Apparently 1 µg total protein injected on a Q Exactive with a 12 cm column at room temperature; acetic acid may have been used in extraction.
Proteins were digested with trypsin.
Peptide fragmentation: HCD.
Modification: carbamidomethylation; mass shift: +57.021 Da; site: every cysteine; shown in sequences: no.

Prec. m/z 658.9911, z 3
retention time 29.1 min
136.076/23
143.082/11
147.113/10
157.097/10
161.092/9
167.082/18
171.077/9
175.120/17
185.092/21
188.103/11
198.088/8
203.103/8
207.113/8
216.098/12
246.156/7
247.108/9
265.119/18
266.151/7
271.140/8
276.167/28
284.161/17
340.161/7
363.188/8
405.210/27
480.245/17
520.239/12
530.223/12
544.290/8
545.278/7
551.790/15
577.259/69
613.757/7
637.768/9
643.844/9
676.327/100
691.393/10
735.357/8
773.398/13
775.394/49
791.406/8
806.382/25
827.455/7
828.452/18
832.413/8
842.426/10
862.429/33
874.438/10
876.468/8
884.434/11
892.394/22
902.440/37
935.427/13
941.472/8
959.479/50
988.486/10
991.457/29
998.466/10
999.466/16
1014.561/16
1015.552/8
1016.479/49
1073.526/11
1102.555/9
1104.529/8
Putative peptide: EYLRDPQNPSVVGDETR (prob. 0.99)
PTMs: none
Explained intensity: 62%
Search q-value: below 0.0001
Assignments: y1 at 175.120, y2 at 276.167, y3 at 405.210, y4 at 520.239, y5 at 577.259, y6 at 676.327, y7 at 775.394, y8 at 862.429, y9 at 959.479, y9++ at 480.245, y10 at 1073.526, b7 at 902.440, b8 at 1016.479, y9-H2O at 941.472, b4-H2O at 544.290, b4-NH3 at 545.278, b7-H2O at 884.434, b8-H2O at 998.466, a2 at 265.119, a8 at 988.486, internal-VG at 157.097, internal-PS-H2O at 167.082, internal-PS at 185.092, internal-PSV-H2O at 266.151, internal-PSV at 284.161, internal-PQN at 340.161, imm Y at 136.076